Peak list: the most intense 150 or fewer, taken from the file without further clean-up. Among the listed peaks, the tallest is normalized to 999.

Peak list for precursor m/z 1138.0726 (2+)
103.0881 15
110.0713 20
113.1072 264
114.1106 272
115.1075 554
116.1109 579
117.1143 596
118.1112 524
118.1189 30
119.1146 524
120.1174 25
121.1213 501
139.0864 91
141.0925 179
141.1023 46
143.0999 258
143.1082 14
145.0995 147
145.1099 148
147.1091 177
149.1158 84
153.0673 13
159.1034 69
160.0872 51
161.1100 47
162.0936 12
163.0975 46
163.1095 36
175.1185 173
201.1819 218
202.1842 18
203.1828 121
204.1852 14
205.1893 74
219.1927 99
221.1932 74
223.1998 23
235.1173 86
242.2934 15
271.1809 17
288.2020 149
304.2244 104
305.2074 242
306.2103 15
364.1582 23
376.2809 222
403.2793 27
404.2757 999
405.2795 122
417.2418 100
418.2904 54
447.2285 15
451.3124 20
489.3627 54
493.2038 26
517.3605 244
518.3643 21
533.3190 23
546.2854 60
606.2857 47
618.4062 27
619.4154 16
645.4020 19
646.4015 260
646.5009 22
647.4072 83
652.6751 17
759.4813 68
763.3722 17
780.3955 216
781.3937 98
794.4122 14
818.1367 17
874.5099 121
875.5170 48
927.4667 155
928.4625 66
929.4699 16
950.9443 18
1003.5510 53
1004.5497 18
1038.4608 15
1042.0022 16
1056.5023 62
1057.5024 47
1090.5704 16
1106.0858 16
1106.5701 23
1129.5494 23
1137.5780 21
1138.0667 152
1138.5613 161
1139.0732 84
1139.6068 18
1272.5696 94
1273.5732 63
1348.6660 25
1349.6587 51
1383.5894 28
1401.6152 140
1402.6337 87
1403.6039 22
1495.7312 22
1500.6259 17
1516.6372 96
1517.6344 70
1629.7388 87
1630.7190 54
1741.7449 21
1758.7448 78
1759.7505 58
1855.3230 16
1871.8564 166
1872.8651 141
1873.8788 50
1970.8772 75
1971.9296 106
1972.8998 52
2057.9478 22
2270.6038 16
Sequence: (itraq8)-VIEIDESEEFPHEEIR
Chance of being right: 0.99
Monoisotopic mass: 2274.1323 Da
Mass error: -0.7 ppm
Matched intensity: 75%
Bond coverage: 14 of 15
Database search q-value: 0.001
Observed mass: 2274.131 Da
Order not shown by the fragments: P11-H12
Identified fragments: 404.2757 is b1; 117.1143 is reporter; 116.1109 is reporter; 115.1075 is reporter; 118.1112 is reporter; 119.1146 is reporter; 121.1213 is reporter; 114.1106 is reporter; 113.1072 is reporter; 646.4015 is b3; 517.3605 is b2; 305.2074 is tag ion; 376.2809 is a1; 780.3955 is y6; 175.1185 is y1; 1871.8564 is y15; 1138.5613 is p²⁺ isotope; 927.4667 is y7; 1138.0667 is p²⁺; 288.2020 is y2; 1872.8651 is y15 isotope; 1401.6152 is y11; 405.2795 is b1 isotope; 874.5099 is b5; 417.2418 is y3; 781.3937 is y6 isotope; 1516.6372 is y12; 1272.5696 is y10; 1629.7388 is y13; 235.1173 is int PH; 647.4072 is b3 isotope; 1758.7448 is y14; 1517.6344 is y12 isotope; 759.4813 is b4; 928.4625 is y7 isotope; 1273.5732 is y10 isotope; 1056.5023 is y8; 546.2854 is y4; 1759.7505 is y14 isotope; 489.3627 is a2; 1003.5510 is b6; 1873.8788 is y15 2nd isotope; 875.5170 is b5 isotope; 1057.5024 is y8 isotope; 606.2857 is int PHEEI; 118.1189 is reporter; 1383.5894 is y11-H2O; 618.4062 is a3; 1348.6660 is b9; 120.1174 is reporter; 1129.5494 is p-NH3²⁺; 364.1582 is int PHE; 1495.7312 is b10; 518.3643 is b2 isotope; 1741.7449 is y14-NH3; 110.0713 is immonium H; 1004.5497 is b6 isotope; 763.3722 is y6-NH3; 619.4154 is a3 isotope; 929.4699 is y7 2nd isotope; 1042.0022 is b15-H2O²⁺; 1090.5704 is b7; 306.2103 is tag ion isotope

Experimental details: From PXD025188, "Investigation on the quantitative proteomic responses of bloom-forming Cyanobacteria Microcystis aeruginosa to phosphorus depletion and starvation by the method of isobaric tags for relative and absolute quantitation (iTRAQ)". The sample under study is from Microcystis aeruginosa. Peptides were generated by digestion with trypsin. Fragmentation was carried out by HCD, with Q Exactive HF as the instrument.